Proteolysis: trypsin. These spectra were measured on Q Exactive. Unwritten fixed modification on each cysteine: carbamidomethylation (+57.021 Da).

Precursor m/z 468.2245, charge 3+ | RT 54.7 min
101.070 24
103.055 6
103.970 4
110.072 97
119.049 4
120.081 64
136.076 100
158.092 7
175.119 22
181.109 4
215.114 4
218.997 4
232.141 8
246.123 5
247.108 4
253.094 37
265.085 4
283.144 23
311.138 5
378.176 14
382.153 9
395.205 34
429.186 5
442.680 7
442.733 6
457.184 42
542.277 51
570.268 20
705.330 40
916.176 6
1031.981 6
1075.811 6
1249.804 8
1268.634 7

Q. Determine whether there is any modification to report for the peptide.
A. No modification to report.

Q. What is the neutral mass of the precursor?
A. Computed: 1401.652 Da. Method: (m/z − 1.00728) × 3.

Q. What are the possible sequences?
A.
1. HDFGIQYFYGR	almost certain

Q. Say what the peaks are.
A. 175.119 is y1, 232.141 is y2, 395.205 is y3, 542.277 is y4, 705.330 is y5, 253.094 is b2, 457.184 is b4, 570.268 is b5, 158.092 is y1-NH3, 215.114 is y2-NH3, 378.176 is y3-NH3, 382.153 is b3-H2O, 429.186 is a4, 283.144 is internal YF-CO, 311.138 is internal YF, 101.070 is immonium Q, 110.072 is immonium H, 120.081 is immonium F, 136.076 is immonium Y

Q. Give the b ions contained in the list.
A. b2, b4 and b5.

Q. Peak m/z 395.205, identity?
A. The peak at m/z 395.205 is assigned to y3, which represents the last 3 residues (YGR), charge 1+.

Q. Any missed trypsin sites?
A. No.